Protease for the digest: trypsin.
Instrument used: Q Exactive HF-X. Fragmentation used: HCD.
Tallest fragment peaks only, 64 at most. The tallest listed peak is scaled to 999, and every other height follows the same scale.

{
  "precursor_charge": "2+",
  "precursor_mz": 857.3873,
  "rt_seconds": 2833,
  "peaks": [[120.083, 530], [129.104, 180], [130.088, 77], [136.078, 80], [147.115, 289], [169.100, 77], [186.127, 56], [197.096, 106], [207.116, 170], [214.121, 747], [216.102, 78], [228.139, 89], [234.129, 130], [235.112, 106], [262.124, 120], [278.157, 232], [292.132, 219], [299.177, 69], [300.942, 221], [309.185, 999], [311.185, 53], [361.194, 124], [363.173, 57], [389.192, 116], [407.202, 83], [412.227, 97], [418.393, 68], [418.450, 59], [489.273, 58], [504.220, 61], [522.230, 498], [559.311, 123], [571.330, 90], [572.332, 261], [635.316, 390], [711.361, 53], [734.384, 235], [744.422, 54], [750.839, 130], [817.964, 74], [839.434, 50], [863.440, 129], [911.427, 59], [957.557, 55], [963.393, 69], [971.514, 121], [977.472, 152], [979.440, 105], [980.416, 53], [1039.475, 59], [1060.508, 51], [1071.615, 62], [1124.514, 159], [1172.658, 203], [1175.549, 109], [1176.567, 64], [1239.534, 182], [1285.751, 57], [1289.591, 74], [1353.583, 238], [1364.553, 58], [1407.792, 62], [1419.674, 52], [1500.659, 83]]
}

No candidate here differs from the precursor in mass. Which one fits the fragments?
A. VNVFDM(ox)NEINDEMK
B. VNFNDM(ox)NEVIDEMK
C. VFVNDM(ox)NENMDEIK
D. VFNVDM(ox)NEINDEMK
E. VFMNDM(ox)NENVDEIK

B (VNFNDM(ox)NEVIDEMK). How many b and y ions match? 6 for A, 13 for B, 2 for C, 6 for D and 1 for E.

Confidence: 0.99
Matched peaks: 120.08 = immonium F | 129.10 = y1-H2O | 130.09 = y1-NH3 | 147.12 = y1 | 186.13 = a2 | 197.10 = b2-NH3 | 214.12 = b2 | 234.13 = NF-CO internal | 262.12 = NF internal | 278.16 = y2 | 361.19 = b3 | 389.19 = y3-H2O | 407.20 = y3 | 504.22 = y4-H2O | 522.23 = y4 | 635.32 = y5 | 734.38 = y6 | 750.84 = y12++ | 977.47 = y8 | 1060.51 = y9-CH4SO | 1124.51 = y9 | 1239.53 = y10 | 1289.59 = y11-CH4SO | 1353.58 = y11 | 1500.66 = y12